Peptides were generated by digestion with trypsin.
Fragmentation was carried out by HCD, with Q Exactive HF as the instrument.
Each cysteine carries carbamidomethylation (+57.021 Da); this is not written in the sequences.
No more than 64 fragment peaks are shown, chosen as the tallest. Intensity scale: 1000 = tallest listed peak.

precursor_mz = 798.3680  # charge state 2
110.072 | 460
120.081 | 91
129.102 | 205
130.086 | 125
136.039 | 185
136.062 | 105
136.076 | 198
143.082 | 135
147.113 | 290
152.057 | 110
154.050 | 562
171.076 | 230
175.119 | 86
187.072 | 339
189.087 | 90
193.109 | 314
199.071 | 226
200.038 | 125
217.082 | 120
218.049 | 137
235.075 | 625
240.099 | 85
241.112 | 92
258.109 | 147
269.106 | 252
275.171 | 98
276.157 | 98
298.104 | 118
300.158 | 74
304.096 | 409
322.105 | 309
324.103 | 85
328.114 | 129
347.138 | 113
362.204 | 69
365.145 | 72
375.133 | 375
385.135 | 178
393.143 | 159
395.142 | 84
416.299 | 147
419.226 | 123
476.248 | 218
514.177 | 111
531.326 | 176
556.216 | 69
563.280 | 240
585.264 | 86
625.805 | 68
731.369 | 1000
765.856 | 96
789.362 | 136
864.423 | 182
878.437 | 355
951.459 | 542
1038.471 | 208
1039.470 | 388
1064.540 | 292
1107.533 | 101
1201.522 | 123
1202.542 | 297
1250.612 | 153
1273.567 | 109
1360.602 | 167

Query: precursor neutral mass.
M = (m/z − 1.00728) × 2 = 1594.721 Da.

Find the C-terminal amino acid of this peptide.
Lysine (K).

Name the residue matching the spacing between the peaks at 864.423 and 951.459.
It works out to 87.036, which fits serine (S) (residue mass 87.032).

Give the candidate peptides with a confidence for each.
1. ESEGELSMSDDRLK - 0.99

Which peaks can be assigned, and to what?
129.102 y1-H2O | 130.086 y1-NH3 | 147.113 y1 | 189.087 a2 | 199.071 b2-H2O | 217.082 b2 | 300.158 int. GEL | 328.114 b3-H2O | 385.135 b4-H2O | 416.299 y3 | 514.177 b5-H2O | 531.326 y4 | 625.805 y11 2+ | 789.362 parent-H2O 2+ | 864.423 y7 | 951.459 y8 | 1064.540 y9 | 1250.612 y11
Likely co-fragmented peptide: SM(ox)SAYCFPASGGSGAK, 2+, precursor 797.34. Ions: 235.075 b2 | 275.171 y3 | 322.105 b3 | 362.204 y4 | 393.143 b4 | 419.226 y5 | 476.248 y6 | 563.280 y7 | 731.369 y9 | 878.437 y10 | 1038.471 y11